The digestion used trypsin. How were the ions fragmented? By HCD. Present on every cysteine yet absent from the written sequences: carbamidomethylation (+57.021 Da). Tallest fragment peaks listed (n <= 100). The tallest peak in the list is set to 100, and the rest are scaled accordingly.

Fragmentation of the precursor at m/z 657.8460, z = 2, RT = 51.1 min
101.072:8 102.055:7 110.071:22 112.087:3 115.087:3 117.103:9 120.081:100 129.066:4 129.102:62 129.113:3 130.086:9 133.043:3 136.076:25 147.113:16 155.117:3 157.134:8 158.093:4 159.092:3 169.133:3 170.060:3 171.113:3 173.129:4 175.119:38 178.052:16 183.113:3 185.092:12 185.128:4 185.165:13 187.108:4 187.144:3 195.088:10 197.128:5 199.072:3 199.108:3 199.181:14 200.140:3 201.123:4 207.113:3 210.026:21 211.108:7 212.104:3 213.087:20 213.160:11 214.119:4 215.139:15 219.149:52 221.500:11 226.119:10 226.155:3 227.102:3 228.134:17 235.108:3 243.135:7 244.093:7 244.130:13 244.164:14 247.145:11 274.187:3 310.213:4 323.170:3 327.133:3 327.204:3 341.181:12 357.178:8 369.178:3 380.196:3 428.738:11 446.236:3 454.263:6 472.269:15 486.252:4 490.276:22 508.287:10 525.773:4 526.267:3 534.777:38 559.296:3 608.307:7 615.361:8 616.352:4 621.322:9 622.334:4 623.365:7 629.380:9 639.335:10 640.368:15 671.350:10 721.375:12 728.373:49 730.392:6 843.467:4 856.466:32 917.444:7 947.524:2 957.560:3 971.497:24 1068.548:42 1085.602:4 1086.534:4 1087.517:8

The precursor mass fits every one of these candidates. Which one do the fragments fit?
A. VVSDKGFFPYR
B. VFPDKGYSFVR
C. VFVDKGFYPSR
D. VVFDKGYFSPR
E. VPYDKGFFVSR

Pick B, VFPDKGYSFVR. Tally of matched b and y ions: 2 for A, 13 for B, 5 for C, 2 for D and 4 for E.

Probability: 0.99
Identified fragments: 112.087 is R-NH3 immonium, 120.081 is F immonium, 129.113 is R immonium, 136.076 is Y immonium, 158.093 is y1-NH3, 175.119 is y1, 185.092 is int(PD-CO), 207.113 is int(SF-CO), 213.087 is int(PD), 219.149 is a2, 235.108 is int(SF), 244.130 is int(DK), 247.145 is b2, 274.187 is y2, 341.181 is int(PDK), 428.738 is y7^2+, 486.252 is y8^2+, 490.276 is y4-H2O, 508.287 is y4, 525.773 is y9-H2O^2+, 526.267 is y9-NH3^2+, 534.777 is y9^2+, 608.307 is y10^2+, 671.350 is y5, 728.373 is y6, 856.466 is y7, 971.497 is y8, 1068.548 is y9